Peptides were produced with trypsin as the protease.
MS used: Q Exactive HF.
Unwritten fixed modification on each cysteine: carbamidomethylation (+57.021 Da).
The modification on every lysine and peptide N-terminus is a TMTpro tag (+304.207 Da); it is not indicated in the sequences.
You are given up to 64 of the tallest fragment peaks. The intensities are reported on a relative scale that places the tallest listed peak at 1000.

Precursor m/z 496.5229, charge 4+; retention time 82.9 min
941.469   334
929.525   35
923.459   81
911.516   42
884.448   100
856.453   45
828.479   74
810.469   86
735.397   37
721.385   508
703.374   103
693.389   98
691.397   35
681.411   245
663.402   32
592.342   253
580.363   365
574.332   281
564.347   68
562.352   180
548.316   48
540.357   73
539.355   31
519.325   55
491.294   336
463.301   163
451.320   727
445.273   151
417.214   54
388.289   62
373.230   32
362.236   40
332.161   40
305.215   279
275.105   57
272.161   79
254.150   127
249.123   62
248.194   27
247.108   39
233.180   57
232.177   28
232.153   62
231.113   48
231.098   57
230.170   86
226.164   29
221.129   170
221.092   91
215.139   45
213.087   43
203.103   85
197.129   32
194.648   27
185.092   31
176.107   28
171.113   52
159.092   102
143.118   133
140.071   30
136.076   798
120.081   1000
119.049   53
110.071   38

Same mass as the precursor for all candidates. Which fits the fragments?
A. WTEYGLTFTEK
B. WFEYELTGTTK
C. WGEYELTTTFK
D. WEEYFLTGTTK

WTEYGLTFTEK, labeled A. Count of matched b and y ions: 11 for A, 3 for B, 4 for C and 3 for D.

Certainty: confident, 99%
Ion assignments:
Imm-F	120.081
Imm-Y	136.076
internal-GL-CO	143.118
Imm-W	159.092
internal-GL	171.113
internal-LT-H2O	197.129
internal-TE-CO	203.103
internal-TE-H2O	213.087
internal-LT	215.139
internal-YG	221.092
internal-TF-CO	221.129
y1^2	226.164
internal-TE	231.098
internal-TF-H2O	231.113
internal-TF	249.123
internal-GLT-H2O	254.150
internal-GLT	272.161
tag ion	305.215
y1	451.320
a1	463.301
b1	491.294
y2-H2O	562.352
a2	564.347
b2-H2O	574.332
y2	580.363
b2	592.342
y3-H2O	663.402
y3	681.411
a3	693.389
b3-H2O	703.374
b3	721.385
y4-H2O	810.469
y4	828.479
a4	856.453
b4	884.448
y5-H2O	911.516
b5-H2O	923.459
y5	929.525
b5	941.469